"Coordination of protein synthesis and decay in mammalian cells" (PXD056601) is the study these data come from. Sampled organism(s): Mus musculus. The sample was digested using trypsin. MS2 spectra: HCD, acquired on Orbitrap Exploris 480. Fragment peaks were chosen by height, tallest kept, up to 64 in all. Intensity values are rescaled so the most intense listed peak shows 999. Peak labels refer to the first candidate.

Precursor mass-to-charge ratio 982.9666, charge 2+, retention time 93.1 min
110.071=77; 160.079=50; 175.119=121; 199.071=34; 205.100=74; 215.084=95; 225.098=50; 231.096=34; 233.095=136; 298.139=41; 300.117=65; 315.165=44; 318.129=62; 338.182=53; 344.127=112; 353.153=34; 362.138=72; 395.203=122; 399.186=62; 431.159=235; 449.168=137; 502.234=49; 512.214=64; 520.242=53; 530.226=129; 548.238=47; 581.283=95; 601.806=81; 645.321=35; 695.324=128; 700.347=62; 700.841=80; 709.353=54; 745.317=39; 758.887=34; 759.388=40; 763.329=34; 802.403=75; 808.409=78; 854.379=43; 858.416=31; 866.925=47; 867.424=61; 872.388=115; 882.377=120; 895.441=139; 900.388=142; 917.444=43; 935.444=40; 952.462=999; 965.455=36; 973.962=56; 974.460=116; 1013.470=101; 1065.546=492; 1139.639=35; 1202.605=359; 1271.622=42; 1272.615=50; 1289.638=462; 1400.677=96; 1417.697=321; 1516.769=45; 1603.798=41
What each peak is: y1 175.12, y2 338.18, y3 395.20, y4 581.28, y5 695.32, y6 808.41, y7 895.44, y8 952.46, y9 1065.55, y10 1202.61, y10++ 601.81, y11 1289.64, y11++ 645.32, y12 1417.70, y12++ 709.35, y13 1516.77, y13++ 758.89, y14 1603.80, y14++ 802.40, y15++ 866.93, y16++ 917.44, b2 233.10, b3 362.14, b4 449.17, b5 548.24, b7 763.33, b8 900.39, b9 1013.47, y8-NH3 935.44, y11-H2O 1271.62, y11-NH3 1272.62, y12-NH3 1400.68, y12-H2O++ 700.35, y12-NH3++ 700.84, y15-NH3++ 858.42, b2-H2O 215.08, b3-H2O 344.13, b4-H2O 431.16, b5-H2O 530.23, b7-H2O 745.32, b8-H2O 882.38, a2 205.10, a5 520.24, a8 872.39, p-H2O++ 973.96, p-NH3++ 974.46, int(SH) 225.10, int(TE) 231.10, int(TES-H2O) 300.12, int(SVQ) 315.17, int(TES) 318.13, imm. H 110.07, y13++ 13C 759.39, y15++ 13C 867.42
Best hit: MTESVQSHIGSLNWGYR
Confidence in the match: confident
Modified residues: none | Formula: C85H129N25O27S | Monoisotopic mass: 1963.9210 Da | Precursor mass error: -1.2 ppm | Backbone bonds with an ion: 16 of 16 | Source protein: Thioredoxin reductase 1, cytoplasmic (Txnrd1, Q9JMH6) | Protein positions: 215-231 | Stretches of unproven order: none